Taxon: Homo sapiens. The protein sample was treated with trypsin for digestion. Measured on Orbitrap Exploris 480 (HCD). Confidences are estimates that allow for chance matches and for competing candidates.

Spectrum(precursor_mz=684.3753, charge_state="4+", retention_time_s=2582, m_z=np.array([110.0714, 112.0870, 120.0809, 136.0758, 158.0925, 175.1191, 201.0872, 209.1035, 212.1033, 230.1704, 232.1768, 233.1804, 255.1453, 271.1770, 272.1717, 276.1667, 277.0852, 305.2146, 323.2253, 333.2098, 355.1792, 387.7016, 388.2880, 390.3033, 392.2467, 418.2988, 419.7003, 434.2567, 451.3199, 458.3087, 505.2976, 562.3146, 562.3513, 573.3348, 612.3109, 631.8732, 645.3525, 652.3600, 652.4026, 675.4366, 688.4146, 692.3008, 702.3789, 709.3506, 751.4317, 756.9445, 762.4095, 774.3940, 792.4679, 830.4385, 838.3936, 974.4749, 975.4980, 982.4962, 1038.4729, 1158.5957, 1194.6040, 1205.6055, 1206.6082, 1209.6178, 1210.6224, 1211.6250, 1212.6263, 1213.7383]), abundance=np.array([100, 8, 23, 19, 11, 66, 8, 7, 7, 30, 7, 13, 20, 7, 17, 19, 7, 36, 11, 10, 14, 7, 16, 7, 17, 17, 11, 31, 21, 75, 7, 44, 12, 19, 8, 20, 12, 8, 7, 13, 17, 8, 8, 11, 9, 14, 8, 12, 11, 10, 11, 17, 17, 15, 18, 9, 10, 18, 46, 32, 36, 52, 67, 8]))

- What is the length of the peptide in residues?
  Number of residues: 18.

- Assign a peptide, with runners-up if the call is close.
  (tmtpro)-EQM(ox)EAEIAHLK(tmtpro)QEN(deam)GILR
P(correct): 99%

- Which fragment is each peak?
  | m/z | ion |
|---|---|
| 110.0714 | immonium H |
| 458.3087 | y4 |
| 175.1191 | y1 |
| 562.3146 | b2 |
| 305.2146 | tag ion |
| 434.2567 | b1 |
| 631.8732 | y8^2 |
| 573.3348 | y5 |
| 1038.4729 | b6 |
| 688.4146 | y9^2 |
| 974.4749 | b6-64 |
| 756.9445 | y10^2 |
| 774.3940 | b4-64 |
| 645.3525 | b3-64 |
| 709.3506 | b3 |
| 838.3936 | b4 |
| 158.0925 | y1-17 |
| 792.4679 | y11^2 |
| 830.4385 | y7 |
| 1158.5957 | b15-18^2 |
| 112.0870 | immonium R-17 |
| 702.3789 | y6 |
| 271.1770 | y2-17 |

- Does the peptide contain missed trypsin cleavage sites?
  n = 1; after K11.